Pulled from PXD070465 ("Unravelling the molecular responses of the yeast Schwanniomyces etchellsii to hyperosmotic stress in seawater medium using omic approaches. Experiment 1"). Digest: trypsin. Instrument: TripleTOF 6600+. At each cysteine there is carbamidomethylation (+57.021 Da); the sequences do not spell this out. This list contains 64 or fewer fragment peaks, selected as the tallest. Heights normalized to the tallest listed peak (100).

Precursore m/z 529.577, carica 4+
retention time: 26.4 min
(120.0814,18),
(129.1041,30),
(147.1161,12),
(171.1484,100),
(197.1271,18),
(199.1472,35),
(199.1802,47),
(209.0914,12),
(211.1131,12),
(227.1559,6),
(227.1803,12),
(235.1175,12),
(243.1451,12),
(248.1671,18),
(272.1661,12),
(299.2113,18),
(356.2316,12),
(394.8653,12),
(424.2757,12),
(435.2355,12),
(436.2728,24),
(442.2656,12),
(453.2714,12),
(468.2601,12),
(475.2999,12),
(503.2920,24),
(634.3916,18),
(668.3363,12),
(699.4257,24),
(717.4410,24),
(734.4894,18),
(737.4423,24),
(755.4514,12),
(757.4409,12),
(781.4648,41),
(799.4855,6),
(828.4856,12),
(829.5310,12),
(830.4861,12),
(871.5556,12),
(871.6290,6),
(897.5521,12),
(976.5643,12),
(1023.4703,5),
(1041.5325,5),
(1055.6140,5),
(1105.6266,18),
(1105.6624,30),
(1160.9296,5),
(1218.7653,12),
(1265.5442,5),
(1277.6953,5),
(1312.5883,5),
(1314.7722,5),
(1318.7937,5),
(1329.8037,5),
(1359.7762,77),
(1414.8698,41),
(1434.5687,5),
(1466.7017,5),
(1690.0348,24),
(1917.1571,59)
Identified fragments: a2 = 171.1484, y16 = 1917.1571, y13++ = 781.4648, y12 = 1414.8698, b2 = 199.1472, y1-H2O = 129.1041, y9 = 1105.6624, y7++ = 436.2728, y12-NH3++ = 699.4257, y6-NH3 = 717.4410, y14 = 1690.0348, imm(F) = 120.0814, y2 = 248.1671, y6 = 734.4894, y1 = 147.1161, NK internal = 243.1451, LNK internal = 356.2316, y7 = 871.5556, b8 = 897.5521, b17-NH3++ = 976.5643, y10 = 1218.7653
Likeliest peptide: VVLNKFPVIPHHFLLITK
Posterior probability: 0.90
Lower-ranked matches: none in contention
Modified residues: none
Elemental formula: C105H167N25O21
Explained intensity: 51%
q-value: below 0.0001
Residues whose order the peaks leave open: L3-N4, P7-V8, P10-H11, F13-I16